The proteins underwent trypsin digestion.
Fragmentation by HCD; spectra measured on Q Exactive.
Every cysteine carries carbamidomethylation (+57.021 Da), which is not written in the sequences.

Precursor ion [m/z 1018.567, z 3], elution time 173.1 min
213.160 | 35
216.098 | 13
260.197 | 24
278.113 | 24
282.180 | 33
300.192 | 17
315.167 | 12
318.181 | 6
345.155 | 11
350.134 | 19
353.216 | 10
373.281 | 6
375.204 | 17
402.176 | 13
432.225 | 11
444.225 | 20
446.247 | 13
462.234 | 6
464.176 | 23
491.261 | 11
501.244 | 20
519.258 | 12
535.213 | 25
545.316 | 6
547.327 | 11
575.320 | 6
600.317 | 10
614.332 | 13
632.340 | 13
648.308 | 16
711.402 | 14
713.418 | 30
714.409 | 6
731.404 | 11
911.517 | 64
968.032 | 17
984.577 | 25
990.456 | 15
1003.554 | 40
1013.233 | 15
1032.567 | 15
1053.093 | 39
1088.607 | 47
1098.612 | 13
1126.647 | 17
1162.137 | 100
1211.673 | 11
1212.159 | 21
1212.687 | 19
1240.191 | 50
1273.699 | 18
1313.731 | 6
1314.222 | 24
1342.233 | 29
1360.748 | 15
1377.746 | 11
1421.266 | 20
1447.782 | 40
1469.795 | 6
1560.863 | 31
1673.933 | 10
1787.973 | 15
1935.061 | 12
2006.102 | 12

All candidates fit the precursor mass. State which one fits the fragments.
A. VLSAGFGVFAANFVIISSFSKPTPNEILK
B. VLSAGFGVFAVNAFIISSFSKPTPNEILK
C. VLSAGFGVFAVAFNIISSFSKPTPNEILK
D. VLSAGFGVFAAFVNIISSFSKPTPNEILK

Answer: C (VLSAGFGVFAVAFNIISSFSKPTPNEILK). b and y ions that find a matching peak: 24 for A, 26 for B, 28 for C and 25 for D.

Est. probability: 0.90
Interpreted peaks:
m/z 213.160: b2
m/z 216.098: internal SAG
m/z 260.197: y2
m/z 282.180: b3-18
m/z 300.192: b3
m/z 318.181: internal VFA
m/z 353.216: b4-18
m/z 373.281: y3
m/z 375.204: internal FNI
m/z 432.225: internal VAFN
m/z 547.327: a6
m/z 575.320: b6
m/z 614.332: b7-18
m/z 632.340: b7
m/z 713.418: y6
m/z 731.404: b8
m/z 911.517: y8
m/z 968.032: y17^2
m/z 1003.554: y18^2
m/z 1053.093: y19^2
m/z 1088.607: y20^2
m/z 1126.647: y10
m/z 1162.137: y21^2
m/z 1211.673: y22^2
m/z 1240.191: y23^2
m/z 1313.731: y24^2
m/z 1342.233: y25^2
m/z 1360.748: y12
m/z 1377.746: y26^2
m/z 1421.266: y27^2
m/z 1447.782: y13
m/z 1560.863: y14
m/z 1673.933: y15
m/z 1787.973: y16
m/z 1935.061: y17
m/z 2006.102: y18